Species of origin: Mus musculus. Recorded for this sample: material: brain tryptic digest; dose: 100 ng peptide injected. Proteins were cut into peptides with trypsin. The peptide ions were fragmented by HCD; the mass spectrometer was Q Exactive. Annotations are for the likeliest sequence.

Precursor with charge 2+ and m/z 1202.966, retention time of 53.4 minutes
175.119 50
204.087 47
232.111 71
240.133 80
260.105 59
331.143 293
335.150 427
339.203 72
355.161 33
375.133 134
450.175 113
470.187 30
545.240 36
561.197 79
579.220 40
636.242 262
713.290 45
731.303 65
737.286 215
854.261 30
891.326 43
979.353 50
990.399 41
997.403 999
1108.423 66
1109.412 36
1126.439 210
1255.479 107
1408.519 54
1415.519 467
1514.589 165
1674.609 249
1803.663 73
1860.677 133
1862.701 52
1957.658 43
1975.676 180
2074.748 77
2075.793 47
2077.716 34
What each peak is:
y8+	997.403
y11+	1415.519
y2+	335.150
b3+	331.143
y5+	636.242
y13+	1674.609
y6+	737.286
y9+	1126.439
y16+	1975.676
y12+	1514.589
internal-C[Carbamidomethyl]VD	375.133
y15+	1860.677
y3+	450.175
y10+	1255.479
y17+	2074.748
y14+	1803.663
internal-C[Carbamidomethyl]V-CO	232.111
y9-H2O+	1108.423
b7+	731.303
internal-C[Carbamidomethyl]V	260.105
b12+	1408.519
y1+	175.119
y16-H2O++	979.353
b7-H2O+	713.290
b8+	891.326
b9+	990.399
y4+	579.220
b5+	545.240
y9-NH3+	1109.412
Proposed peptides: {"GLC[Carbamidomethyl]VDGEC[Carbamidomethyl]VC[Carbamidomethyl]EEPYTGEDC[Carbamidomethyl]R": "almost certain, 99%"}
Elemental formula: C94H145N27O39S4; Cleavages seen: 16 of 19; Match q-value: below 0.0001; Species: Mus musculus; Measured neutral mass: 2403.917 Da; Stretches of unproven order: G1-C3, P13-Y14